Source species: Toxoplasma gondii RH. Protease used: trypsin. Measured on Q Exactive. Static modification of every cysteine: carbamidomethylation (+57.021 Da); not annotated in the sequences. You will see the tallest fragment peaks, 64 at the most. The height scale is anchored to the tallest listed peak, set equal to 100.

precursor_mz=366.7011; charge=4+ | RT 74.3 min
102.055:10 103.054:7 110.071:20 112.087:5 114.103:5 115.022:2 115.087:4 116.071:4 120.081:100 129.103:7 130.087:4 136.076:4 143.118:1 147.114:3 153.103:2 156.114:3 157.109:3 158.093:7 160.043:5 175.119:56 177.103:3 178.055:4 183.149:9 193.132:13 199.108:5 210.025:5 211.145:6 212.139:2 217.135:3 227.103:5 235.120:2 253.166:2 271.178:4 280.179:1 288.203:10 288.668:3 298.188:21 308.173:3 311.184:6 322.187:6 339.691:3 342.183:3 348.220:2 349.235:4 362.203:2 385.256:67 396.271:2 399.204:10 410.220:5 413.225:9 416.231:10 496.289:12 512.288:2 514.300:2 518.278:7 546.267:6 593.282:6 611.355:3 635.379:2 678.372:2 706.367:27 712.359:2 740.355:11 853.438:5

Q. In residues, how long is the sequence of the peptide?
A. Residues: 13.

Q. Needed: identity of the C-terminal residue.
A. R, that is, arginine.

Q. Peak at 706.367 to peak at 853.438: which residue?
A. The two peaks differ by 147.071; this matches phenylalanine (F), residue mass 147.068.

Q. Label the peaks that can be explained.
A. 175.12: y1+ +R, 288.20: y2+ +L, 385.26: y3+ +P, 193.13: y3++, 514.30: y4+ +E, 611.36: y5+ +P, 308.17: b3+ +IGH, 706.37: b7+, 853.44: b8+ +F, 157.11: y1-H2O+, 158.09: y1-NH3+, 271.18: y2-NH3+, 496.29: y4-H2O+, 153.10: b2-H2O+, 143.12: a2+, 280.18: a3+, 678.37: a7+, 183.15: int PL-CO, 199.11: int PE-CO, 211.15: int PL, 227.10: int PE, 235.12: int HP, 342.18: int PPF, 399.20: int PPFG, 102.06: imm. E, 110.07: imm. H, 112.09: imm. R-NH3, 120.08: imm. F

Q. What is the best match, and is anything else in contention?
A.
* IGHPPFGFPEPLR	99%